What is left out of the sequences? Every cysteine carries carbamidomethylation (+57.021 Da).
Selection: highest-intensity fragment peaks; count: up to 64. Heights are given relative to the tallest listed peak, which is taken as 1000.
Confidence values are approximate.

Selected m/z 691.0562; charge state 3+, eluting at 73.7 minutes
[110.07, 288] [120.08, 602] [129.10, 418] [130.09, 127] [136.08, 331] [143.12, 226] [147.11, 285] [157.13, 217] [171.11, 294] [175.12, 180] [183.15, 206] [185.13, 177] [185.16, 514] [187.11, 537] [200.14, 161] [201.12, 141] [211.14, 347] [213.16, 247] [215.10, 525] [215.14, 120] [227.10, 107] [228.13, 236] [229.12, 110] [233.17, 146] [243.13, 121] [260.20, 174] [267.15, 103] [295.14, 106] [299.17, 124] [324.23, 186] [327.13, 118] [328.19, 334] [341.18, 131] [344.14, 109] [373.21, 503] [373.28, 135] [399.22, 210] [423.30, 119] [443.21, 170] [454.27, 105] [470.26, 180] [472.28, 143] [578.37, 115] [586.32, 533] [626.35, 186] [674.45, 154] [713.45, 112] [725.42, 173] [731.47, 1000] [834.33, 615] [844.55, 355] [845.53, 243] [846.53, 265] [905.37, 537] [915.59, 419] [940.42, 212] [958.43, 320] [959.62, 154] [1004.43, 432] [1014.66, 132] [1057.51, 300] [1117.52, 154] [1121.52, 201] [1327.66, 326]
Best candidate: VIDDLEGSEVVALGTTVILK (99%)
Formula: C92H159N21O32
Monoisotopic mass: 2070.1460 Da
Precursor mass error: +0.4 ppm
Share of listed intensity explained: 38%
Cleavages seen: 12 of 19
Observed mass: 2070.147 Da
Residues whose order the peaks leave open: V1-I2, L5-E9, T15-V17
Assigned peaks:
129.10 y1-18
130.09 y1-17
147.11 y1
185.16 a2
213.16 b2
260.20 y2
328.19 b3
344.14 internal IDD
373.21 internal LGTT
373.28 y3
399.22 internal EVVA
443.21 b4
674.45 y6
713.45 y7-18
731.47 y7
844.55 y8
915.59 y9
940.42 b9-18
958.43 b9
1014.66 y10
1057.51 b10

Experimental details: Proteins were proteolysed with trypsin. Instrument: Orbitrap Exploris 480 (fragmentation by HCD).